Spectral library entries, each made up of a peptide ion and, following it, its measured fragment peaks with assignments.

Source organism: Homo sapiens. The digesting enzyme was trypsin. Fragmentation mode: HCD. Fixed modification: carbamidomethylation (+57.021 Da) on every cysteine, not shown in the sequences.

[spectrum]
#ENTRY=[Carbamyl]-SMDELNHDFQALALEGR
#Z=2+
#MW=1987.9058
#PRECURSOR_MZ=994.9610
    m/z (Th)    INTENSITY   annotation
======================================
     104.053           28       imm. M
     110.072           76       imm. H
     129.102           17
     147.113           10
     158.093           18       y1-NH3
     175.119           36           y1
     215.114           14       y2-NH3
     219.080           11   int(MD-CO)
     232.141           92           y2
     235.083           12
     243.135            9      int(EL)
     244.075           22       b2-H2O
     245.077           58      int(DE)
     247.075           20      int(MD)
     252.109           17      int(NH)
     253.094           27      int(HD)
     296.198           10
     334.107           52
     350.109           11
     360.086           14
     361.183           33           y3
     367.137           14     int(NHD)
     376.118           20     int(MDE)
     377.113           50           b3
     429.089           12
     435.155           12
     462.197            9    int(DFQA)
     463.149           20
     474.267           27           y4
     489.128           13
     506.156           21           b4
     545.304           47           y5
     658.389           40           y6
     729.427           63           y7
     840.466           10       y8-NH3
     857.486           46           y8
    1004.554          100           y9
    1119.581           93          y10
    1256.640           39          y11
    1370.685           25          y12
Assignment confidence: 0.99

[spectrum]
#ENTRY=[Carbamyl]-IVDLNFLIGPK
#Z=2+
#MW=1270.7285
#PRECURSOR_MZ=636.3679
    m/z (Th)    INTENSITY   annotation
======================================
     120.080           68       imm. F
     129.102          100           a1
     130.086            6       y1-NH3
     133.086            7
     147.112           19           y1
     157.096           72           b1
     173.128            6
     175.118           23
     185.164           14
     199.180           11
     201.121           24   int(DL-CO)
     211.143           12
     212.103           10
     213.086            6
     219.149            7
     228.133           11      int(LN)
     229.117            7      int(DL)
     233.163           10
     243.133            7
     244.164           11           y2
     265.153            7
     301.185           34           y3
     328.186            7     int(VDL)
     343.159           12     int(DLN)
     371.191           15           b3
     372.188            6
     405.223            6
     414.269           17           y4
     419.238           21
     522.299            6
     527.355           11           y5
     570.242            6
     674.418           13           y6
     776.385           15
     788.463           32           y7
     878.456            6
     901.542           18           y8
    1000.462            6
    1016.572           43           y9
    1115.647           36          y10
Assignment confidence: 0.99